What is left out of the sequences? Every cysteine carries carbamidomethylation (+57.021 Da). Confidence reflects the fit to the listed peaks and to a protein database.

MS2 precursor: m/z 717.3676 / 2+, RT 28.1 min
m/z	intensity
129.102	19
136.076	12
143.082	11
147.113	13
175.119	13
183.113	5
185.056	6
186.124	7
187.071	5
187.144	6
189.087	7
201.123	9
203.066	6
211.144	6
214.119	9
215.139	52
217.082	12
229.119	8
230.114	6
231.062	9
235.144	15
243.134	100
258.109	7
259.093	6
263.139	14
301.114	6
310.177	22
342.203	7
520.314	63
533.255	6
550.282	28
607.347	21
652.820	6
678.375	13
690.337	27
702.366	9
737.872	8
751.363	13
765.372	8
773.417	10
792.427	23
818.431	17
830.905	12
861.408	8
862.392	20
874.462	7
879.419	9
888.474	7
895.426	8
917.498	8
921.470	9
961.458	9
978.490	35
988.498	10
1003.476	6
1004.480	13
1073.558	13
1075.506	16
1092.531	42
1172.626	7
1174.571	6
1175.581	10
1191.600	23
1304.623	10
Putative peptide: IEVNGENASPLYK
Confidence in the match: confident, 99%
Calculated monoisotopic mass: 1432.7198 Da
Explained intensity: 56%
Backbone bonds with an ion: 9 of 12
Precursor neutral mass: 1432.721 Da
Residues the ladder does not order: I1-E2, N7-A8, P10-L11
Ion assignments: b2 at 243.13, y4 at 520.31, a2 at 215.14, y10 at 1092.53, y9 at 978.49, y11 at 1191.60, y7 at 792.43, y2 at 310.18, y5 at 607.35, y1-H2O at 129.10, y10-NH3 at 1075.51, y1 at 147.11, imm. Y at 136.08, y8 at 921.47, y9-NH3 at 961.46, int(EV-CO) at 201.12, int(VN) at 214.12, int(EV) at 229.12, int(VN-CO) at 186.12, b3 at 342.20, int(PL) at 211.14, int(NGE) at 301.11, y11-NH3 at 1174.57, int(GE) at 187.07
Likely co-fragmented peptide: AASEEGEAVEEEVKGGGGMVGR/3 at m/z 716.67, with b2 at 143.08, y1 at 175.12, b3 at 230.11, y8 at 690.34, y9 at 818.43, y10 at 917.50, y12 at 1175.58, y13 at 1304.62

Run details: Organism of origin: Arabidopsis thaliana. Conditions of this sample: material: whole seedlings; time: 11 days old. The proteins were cleaved with trypsin. The fragmentation method was HCD, and the measurements were made on Orbitrap Fusion Lumos.